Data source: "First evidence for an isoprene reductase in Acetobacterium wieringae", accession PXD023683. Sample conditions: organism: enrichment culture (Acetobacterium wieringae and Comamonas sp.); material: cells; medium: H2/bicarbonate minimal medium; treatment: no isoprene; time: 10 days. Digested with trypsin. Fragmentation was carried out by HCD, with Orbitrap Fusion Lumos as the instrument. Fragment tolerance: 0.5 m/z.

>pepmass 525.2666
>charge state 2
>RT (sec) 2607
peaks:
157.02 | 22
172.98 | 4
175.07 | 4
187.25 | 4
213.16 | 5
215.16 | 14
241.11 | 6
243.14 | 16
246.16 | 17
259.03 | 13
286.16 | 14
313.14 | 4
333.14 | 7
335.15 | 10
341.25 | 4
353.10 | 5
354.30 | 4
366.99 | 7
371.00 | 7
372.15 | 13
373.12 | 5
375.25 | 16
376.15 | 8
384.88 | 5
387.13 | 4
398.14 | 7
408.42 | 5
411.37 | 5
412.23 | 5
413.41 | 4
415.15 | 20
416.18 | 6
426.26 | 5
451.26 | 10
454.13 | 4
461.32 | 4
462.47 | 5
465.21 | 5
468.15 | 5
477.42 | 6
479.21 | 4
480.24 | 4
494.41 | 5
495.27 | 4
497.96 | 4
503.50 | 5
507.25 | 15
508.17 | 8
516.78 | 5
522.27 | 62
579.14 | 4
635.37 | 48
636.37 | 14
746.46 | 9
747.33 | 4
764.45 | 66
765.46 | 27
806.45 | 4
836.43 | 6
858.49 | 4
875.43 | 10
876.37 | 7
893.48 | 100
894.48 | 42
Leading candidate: (carb)-IEELFEAR (75%)
Observed mass: 1048.519 Da
Ions assigned: 157.02 (b(1)) | 175.07 (y(1)) | 246.16 (y(2)) | 286.16 (b(2)) | 375.25 (y(3)) | 387.13 (a(3)) | 415.15 (b(3)) | 416.18 (b(3) M+1) | 522.27 (y(4)) | 635.37 (y(5)) | 636.37 (y(5) M+1) | 746.46 (y(6)-H2O) | 764.45 (y(6)) | 765.46 (y(6) M+1) | 875.43 (b(7)) | 893.48 (y(7)) | 894.48 (y(7) M+1)